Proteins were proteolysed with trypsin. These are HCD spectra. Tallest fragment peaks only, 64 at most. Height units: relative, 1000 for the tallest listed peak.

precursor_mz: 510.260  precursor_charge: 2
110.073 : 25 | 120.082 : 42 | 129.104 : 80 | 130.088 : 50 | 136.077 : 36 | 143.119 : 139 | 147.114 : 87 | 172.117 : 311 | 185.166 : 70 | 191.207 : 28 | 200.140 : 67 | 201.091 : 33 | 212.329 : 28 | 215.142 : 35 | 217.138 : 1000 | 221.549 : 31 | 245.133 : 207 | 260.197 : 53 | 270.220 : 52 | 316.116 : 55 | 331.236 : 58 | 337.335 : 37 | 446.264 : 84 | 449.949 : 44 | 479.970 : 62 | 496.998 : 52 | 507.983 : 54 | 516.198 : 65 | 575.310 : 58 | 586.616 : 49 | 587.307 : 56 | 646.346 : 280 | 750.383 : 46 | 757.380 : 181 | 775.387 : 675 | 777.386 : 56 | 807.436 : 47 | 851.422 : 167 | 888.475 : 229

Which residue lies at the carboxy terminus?
Lysine (K)

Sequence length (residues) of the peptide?
The peptide is 9 residues long.

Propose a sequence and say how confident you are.
- MLEAEN[Deamidated]ALK, 99%

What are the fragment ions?
147.114: y1
260.197: y2
331.236: y3
446.264: y4
575.310: y5
646.346: y6
775.387: y7
888.475: y8
245.133: b2
129.104: y1-18
130.088: y1-17
757.380: y7-18
217.138: a2
316.116: int AEN[Deamidated]